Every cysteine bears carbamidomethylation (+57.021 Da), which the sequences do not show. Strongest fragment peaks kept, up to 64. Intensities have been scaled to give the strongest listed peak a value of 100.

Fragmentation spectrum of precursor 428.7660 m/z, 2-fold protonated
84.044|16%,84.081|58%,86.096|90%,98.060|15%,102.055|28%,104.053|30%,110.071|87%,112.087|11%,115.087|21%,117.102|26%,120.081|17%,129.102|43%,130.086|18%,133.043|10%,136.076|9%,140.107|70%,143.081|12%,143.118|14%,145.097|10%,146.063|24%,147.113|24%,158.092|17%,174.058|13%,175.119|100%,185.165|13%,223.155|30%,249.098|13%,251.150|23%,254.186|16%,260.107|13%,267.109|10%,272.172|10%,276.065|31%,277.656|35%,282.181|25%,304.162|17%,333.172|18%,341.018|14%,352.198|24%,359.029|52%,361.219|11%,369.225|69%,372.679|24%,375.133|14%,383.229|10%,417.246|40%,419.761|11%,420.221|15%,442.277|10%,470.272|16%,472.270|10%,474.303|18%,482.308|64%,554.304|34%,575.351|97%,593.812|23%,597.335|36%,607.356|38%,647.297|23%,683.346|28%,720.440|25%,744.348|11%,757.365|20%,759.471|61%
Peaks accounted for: y1 at 175.119, y3 at 361.219, y4 at 474.303, y5 at 575.351, y6 at 759.471, b2 at 282.181, b3 at 383.229, y1-NH3 at 158.092, a2 at 254.186, p-H2O(2+) at 419.761, immonium L/I at 86.096, immonium R-NH3 at 112.087
Proposed sequence: PK(prop)TISVR
Probability correct: 90%
Competing matches: -
Chemical formula: C38H69N11O11
Calculated monoisotopic mass: 855.5178 Da
Intensity explained: 26%
Bonds covered: 5 of 6
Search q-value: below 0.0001
Source protein: Moesin (MSN, P26038)
Order not fixed by the main ion series: S5-V6

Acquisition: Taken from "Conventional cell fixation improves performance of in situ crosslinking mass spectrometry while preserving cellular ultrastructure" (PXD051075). The study's record names Escherichia coli and Homo sapiens. Sample details: strain: A549; material: cells; treatment: no fixation; dose: 1 mM labeling reagent; time: 30 min labeling; medium: Ham's F-12K with 10% FBS. The enzyme used for digestion was trypsin. Fragmentation was carried out by HCD, with Orbitrap Eclipse as the instrument.